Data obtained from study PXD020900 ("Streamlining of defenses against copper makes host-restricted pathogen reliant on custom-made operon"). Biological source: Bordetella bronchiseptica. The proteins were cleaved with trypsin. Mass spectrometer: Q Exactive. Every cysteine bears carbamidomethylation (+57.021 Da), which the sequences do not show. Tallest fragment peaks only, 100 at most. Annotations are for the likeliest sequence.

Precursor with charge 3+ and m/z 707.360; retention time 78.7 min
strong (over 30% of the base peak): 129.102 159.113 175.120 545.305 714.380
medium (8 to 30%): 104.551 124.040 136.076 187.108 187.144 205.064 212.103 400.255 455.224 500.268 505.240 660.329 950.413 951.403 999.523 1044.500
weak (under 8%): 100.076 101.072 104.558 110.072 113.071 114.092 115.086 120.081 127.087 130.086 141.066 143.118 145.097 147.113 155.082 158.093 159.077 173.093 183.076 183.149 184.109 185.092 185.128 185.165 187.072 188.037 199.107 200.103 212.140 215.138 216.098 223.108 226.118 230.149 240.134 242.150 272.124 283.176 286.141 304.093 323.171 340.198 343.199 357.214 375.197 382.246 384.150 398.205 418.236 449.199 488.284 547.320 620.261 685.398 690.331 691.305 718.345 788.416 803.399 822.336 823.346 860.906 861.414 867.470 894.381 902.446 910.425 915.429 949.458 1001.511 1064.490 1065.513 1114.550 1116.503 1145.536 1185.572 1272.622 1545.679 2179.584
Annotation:
136.076 immonium Y
145.097 a2
155.082 b2-H2O
158.093 y1-NH3
173.093 b2
175.120 y1
272.124 VDG internal
283.176 b3-H2O
286.141 DGI internal
340.198 PNK internal
343.199 b7++
382.246 b4-H2O
400.255 b4
455.224 DPNK internal
500.268 y9++
545.305 y5
660.329 y6
685.398 b7
718.345 y13++
803.399 y15++
860.906 y16++
861.414 y16++ isotope
999.523 y9
1114.550 y10
1272.622 y12
Matches:
- ATKVDGIYSADPNKDPTATR (0.99)
Mods: none | Chemical formula: C90H146N26O33 | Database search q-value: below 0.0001 | From protein: Uridylate kinase (pyrH, Q7WJ92) | Location: 161-180 | Organism: Bordetella bronchiseptica | Residues the ladder does not order: A1-T2, K3-V4, G6-I7, S9-A10, P12-K14, P16-T19